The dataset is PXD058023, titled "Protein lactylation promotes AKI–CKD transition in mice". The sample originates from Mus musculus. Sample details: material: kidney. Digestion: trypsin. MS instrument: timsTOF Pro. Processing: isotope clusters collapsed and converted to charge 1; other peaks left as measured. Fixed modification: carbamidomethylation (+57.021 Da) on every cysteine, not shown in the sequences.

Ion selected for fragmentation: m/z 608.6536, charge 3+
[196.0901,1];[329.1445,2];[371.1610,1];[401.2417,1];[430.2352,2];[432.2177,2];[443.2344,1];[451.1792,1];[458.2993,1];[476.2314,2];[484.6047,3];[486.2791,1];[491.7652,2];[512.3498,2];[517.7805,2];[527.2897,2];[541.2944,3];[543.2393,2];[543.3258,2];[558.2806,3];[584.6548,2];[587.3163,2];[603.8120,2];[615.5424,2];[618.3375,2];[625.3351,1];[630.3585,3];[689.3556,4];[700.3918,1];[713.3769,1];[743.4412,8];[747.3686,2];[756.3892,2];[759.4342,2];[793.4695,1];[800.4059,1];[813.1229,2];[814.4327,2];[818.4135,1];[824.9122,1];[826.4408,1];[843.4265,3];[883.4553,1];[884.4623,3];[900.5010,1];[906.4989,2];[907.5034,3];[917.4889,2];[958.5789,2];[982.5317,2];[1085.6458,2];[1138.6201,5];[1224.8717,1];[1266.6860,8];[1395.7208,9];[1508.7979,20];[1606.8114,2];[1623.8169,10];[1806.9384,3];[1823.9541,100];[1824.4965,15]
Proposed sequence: K(lac)DLEQGVVGAHGLLCR
Conf.: 0.90
Close rivals: n/a
Theoretical neutral mass: 1822.9360 Da; Mass error: +1.6 ppm; Explained intensity: 64%; Organism: Mus musculus
Fragment matches: 401.2417 a3 | 491.7652 y9 2+ | 541.2944 y10 2+ | 558.2806 b4 | 603.8120 b11 2+ | 618.3375 y5 | 625.3351 y12-NH3 2+ | 689.3556 y13-H2O 2+ | 826.4408 y7 | 883.4553 y8 | 982.5317 y9 | 1138.6201 y11 | 1266.6860 y12 | 1395.7208 y13 | 1508.7979 y14 | 1606.8114 y15-NH3 | 1623.8169 y15 | 1823.9541 parent